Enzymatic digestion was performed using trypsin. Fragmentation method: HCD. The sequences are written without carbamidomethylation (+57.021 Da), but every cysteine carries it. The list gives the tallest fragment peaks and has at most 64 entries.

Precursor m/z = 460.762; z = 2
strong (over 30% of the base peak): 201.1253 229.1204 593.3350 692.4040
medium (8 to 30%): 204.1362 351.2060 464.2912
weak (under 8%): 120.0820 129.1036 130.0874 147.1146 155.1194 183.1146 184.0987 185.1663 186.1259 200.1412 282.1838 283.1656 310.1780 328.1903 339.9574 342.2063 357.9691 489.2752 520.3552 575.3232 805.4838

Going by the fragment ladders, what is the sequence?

With m/z 460.762 and charge 2+, the precursor has a neutral mass of 919.509 Da.

y ions in order from the C-terminus, measured from water plus a proton (19.018):
y1 147.1146: +128.0968 = K
y2 204.1362: +57.0216 = G
y3 351.2060: +147.0698 = F
y4 464.2912: +113.0852 = L/I
y5 593.3350: +129.0438 = E
y6 692.4040: +99.0690 = V
y7 805.4838: +113.0798 = L/I
Spacing between the final y ion and MH+: 115.03 = tentatively D

b-ion ladder, read starting at the N-terminus, from a single proton (1.007):
b2 229.1204: +228.1131 = a gap, perhaps D + L/I, or E + V, or M + P
b3 328.1903: +99.0699 = V

The steps fix (115.03 Da)LVELFGK, where a mass stands for residues that they leave open. Read L as L or I.

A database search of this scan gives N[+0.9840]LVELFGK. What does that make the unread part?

The gap of 115.03 is N[+0.9840], calculated 115.027.
Peptide mass: 919.501 Da (calculated).

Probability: 0.99
Fragment ions: 201.1253 [a2], 692.4040 [y6], 229.1204 [b2], 593.3350 [y5], 464.2912 [y4], 351.2060 [y3], 204.1362 [y2], 575.3232 [y5-H2O], 129.1036 [y1-H2O], 342.2063 [LVE internal], 328.1903 [b3], 147.1146 [y1], 186.1259 [y2-H2O], 120.0820 [immonium F], 130.0874 [y1-NH3], 805.4838 [y7], 489.2752 [VELF internal], 310.1780 [b3-H2O]